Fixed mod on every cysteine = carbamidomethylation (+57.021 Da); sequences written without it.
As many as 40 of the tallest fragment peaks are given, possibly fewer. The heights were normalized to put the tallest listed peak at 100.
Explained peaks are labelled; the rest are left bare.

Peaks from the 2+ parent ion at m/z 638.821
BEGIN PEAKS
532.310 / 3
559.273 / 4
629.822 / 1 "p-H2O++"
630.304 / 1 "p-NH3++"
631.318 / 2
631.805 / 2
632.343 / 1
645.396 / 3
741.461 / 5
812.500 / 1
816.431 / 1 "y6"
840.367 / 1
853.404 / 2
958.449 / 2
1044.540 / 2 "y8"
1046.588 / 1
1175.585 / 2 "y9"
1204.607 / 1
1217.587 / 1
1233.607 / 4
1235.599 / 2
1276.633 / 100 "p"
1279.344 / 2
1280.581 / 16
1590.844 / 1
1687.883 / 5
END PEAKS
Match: TMVEEDLQRR (0.90)
PTMs: none | Molecular formula: C51H89N17O19S | Theoretical neutral mass: 1275.6241 Da | Matched intensity: 64% | Cleavages seen: 3 of 9 | Source protein: Golgin subfamily A member 3 (GOLGA3, Q08378) | Precursor neutral mass: 1275.627 Da | Residues the ladder does not order: V3-E4, E5-R10

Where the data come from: Origin (species): Homo sapiens. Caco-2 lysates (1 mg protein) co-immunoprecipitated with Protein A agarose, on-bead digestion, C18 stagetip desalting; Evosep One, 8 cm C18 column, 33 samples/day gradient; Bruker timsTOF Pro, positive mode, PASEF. Sample conditions: strain: Caco-2; material: cells. The proteins were cleaved with trypsin. The peak lists were processed by MaxQuant, which moves fragments of known charge to their 1+ m/z.